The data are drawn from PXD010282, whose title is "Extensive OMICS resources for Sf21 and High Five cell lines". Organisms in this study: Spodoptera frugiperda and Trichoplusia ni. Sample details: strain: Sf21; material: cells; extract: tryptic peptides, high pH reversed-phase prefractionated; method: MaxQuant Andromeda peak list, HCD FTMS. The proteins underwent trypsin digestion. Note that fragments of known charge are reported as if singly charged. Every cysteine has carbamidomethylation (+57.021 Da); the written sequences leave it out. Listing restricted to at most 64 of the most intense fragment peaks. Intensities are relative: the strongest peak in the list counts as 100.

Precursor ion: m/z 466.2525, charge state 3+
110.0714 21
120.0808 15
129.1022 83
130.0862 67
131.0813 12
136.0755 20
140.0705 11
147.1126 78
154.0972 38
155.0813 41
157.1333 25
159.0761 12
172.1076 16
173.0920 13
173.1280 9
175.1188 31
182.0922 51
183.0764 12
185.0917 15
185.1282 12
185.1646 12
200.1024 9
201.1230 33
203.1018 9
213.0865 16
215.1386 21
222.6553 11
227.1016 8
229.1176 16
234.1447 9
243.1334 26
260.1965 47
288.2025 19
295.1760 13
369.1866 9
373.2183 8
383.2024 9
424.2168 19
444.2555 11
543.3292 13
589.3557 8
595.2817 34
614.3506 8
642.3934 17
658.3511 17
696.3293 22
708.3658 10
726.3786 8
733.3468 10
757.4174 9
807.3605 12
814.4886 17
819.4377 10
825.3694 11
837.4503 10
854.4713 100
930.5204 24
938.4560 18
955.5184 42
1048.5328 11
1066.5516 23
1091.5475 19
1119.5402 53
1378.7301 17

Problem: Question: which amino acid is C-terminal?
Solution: The residue is lysine (K).

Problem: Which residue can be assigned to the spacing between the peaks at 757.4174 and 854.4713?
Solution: The residue mass of proline (P) is 97.0528, which matches the gap of 97.0539.

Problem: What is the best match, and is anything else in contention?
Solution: QALETPDRPEIK
Assignment confidence: secure, 99%
Alternative assignments: none close

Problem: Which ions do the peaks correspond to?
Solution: y1 (147.11), y2 (260.20), y5 (642.39), y6 (757.42), y7 (854.47), y8 (955.52), b2 (200.10), y1-H2O (129.10), y1-NH3 (130.09), y7-NH3 (837.45), y9-H2O (1066.55), b2-H2O (182.09), b2-NH3 (183.08), b3-H2O (295.18), b4-H2O (424.22), b10-H2O (1119.54), a2 (172.11), int(AL-CO) (157.13), int(PD-CO) (185.09), int(AL) (185.13), int(PD) (213.09), int(LE-CO) (215.14), int(PE) (227.10), int(LE) (243.13), int(PDR) (369.19), int(RPE) (383.20), int(PDRPE) (595.28), int(PDRPEI) (708.37)

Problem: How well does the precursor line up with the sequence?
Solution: Using the theoretical m/z of 466.2525, one obtains an error of -0.1 ppm.